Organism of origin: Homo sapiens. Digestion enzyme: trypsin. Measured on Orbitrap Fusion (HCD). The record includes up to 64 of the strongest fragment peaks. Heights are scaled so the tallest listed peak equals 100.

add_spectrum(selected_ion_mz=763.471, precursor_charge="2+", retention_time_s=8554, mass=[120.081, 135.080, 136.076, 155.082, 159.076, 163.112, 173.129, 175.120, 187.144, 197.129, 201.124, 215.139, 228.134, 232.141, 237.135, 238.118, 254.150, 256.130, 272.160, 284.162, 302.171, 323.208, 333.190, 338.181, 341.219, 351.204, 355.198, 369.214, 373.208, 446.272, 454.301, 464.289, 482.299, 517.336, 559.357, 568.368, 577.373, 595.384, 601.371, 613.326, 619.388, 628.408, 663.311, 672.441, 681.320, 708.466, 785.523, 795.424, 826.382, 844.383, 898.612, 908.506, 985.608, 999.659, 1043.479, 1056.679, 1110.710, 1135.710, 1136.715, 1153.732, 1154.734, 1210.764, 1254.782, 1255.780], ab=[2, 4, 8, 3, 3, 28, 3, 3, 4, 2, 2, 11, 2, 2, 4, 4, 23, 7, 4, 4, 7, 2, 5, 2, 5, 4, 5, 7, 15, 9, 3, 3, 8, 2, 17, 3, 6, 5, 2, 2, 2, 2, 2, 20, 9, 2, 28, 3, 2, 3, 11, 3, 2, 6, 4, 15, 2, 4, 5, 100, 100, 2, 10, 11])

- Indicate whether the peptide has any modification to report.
  No, none to report.

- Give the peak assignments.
  175.120 = y1, 232.141 = y2, 333.190 = y3, 446.272 = y4, 559.357 = y5, 672.441 = y6, 785.523 = y7, 898.612 = y8, 999.659 = y9, 1056.679 = y10, 1153.732 = y11, 577.373 = y11^2, 1254.782 = y12, 159.076 = b2, 272.160 = b3, 373.208 = b4, 1135.710 = y11-18, 1136.715 = y11-17, 568.368 = y11-18^2, 619.388 = y12-17^2, 254.150 = b3-18, 355.198 = b4-18, 155.082 = PG internal, 173.129 = SI-28 internal, 187.144 = IT-28 internal, 197.129 = IT-18 internal, 201.124 = SI internal, 215.139 = IT internal, 238.118 = TPG-18 internal, 256.130 = TPG internal, 284.162 = SIT-18 internal, 302.171 = SIT internal, 369.214 = ITPG internal, 482.299 = PGTIL internal, 595.384 = PGTILI internal, 1154.734 = y11+i, 1255.780 = y12+i

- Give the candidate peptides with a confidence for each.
    ASITPGTILIILTGR [secure, 99%]

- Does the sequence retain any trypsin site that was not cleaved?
  Missed sites: 0.

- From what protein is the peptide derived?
  Large ribosomal subunit protein eL6 (RPL6, Q02878), residues 142 to 156.